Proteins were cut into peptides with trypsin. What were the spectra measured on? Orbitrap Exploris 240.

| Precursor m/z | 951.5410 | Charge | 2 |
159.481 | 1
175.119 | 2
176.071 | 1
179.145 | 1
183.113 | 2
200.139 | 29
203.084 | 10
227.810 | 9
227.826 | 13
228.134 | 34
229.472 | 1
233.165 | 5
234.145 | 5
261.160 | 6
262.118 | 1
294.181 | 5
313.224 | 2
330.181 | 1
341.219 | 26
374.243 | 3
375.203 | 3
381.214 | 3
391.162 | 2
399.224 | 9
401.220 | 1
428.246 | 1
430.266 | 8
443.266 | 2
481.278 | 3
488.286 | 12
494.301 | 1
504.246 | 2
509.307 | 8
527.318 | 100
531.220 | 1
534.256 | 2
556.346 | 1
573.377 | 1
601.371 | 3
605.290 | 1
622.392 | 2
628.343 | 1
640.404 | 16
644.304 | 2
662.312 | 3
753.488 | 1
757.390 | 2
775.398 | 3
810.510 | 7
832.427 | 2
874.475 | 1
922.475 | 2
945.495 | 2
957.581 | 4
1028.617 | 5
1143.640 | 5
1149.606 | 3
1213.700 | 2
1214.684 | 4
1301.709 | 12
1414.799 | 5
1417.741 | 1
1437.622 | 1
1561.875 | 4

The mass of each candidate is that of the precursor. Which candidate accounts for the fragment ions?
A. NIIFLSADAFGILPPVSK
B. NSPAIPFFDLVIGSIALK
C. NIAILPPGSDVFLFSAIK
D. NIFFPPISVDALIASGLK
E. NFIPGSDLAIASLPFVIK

A = NIIFLSADAFGILPPVSK.

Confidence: 99%
Identified fragments: 200.139 = a2 | 228.134 = b2 | 233.165 = int. IF-CO | 234.145 = y2 | 261.160 = int. IF | 294.181 = int. PPV | 313.224 = a3 | 341.219 = b3 | 374.243 = int. IIF | 381.214 = int. PPVS | 391.162 = int. DAFG | 430.266 = y4 | 488.286 = b4 | 509.307 = y5-H2O | 527.318 = y5 | 573.377 = a5 | 601.371 = b5 | 622.392 = y6-H2O | 640.404 = y6 | 753.488 = y7 | 810.510 = y8 | 874.475 = b8 | 945.495 = b9 | 957.581 = y9 | 1028.617 = y10 | 1143.640 = y11 | 1149.606 = b11 | 1214.684 = y12 | 1301.709 = y13 | 1414.799 = y14 | 1561.875 = y15